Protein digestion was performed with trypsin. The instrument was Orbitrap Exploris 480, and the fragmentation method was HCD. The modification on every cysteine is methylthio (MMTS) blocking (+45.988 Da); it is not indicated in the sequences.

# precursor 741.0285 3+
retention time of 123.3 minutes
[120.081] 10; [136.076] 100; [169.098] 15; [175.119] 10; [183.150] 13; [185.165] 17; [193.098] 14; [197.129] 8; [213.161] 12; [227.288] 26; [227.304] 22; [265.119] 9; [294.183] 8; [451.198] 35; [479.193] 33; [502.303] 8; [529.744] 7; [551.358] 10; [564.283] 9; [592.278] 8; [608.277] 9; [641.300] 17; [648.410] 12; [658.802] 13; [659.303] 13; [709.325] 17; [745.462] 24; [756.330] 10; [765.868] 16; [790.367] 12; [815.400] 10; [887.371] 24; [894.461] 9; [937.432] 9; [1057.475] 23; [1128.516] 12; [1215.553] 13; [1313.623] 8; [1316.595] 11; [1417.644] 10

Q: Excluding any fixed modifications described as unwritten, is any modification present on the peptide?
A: Yes, the peptide bears cyclisation to pyroglutamate on the N-terminus.

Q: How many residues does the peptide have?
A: It has 20 residues.

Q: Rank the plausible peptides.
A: [-17.0265]-QFGYIVLTTSAGIMDHEEAR
Chance of being right: 90%
Close rivals: none close

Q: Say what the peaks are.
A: 120.08 = imm F, 136.08 = imm Y, 175.12 = y1, 185.17 = int(IV-CO), 213.16 = int(IV), 451.20 = a4, 479.19 = b4, 564.28 = a5, 592.28 = b5, 608.28 = y11++, 641.30 = y5, 658.80 = y12++, 659.30 = y12++ isotope, 709.33 = y13++, 756.33 = y6, 765.87 = y14++, 815.40 = y15++, 887.37 = y7, 1057.48 = y9, 1128.52 = y10, 1215.55 = y11, 1316.60 = y12, 1417.64 = y13

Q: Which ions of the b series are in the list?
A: b4 and b5.

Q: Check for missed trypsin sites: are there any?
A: Missed sites: 0.

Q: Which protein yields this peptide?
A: Small ribosomal subunit protein uS8z/uS8w (RPS15AA, P42798), residues 98 to 117 (not unique: other genes encoding it, 4).

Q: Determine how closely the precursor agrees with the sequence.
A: The mass error is +5.2 ppm, as the calculated m/z is 741.0246.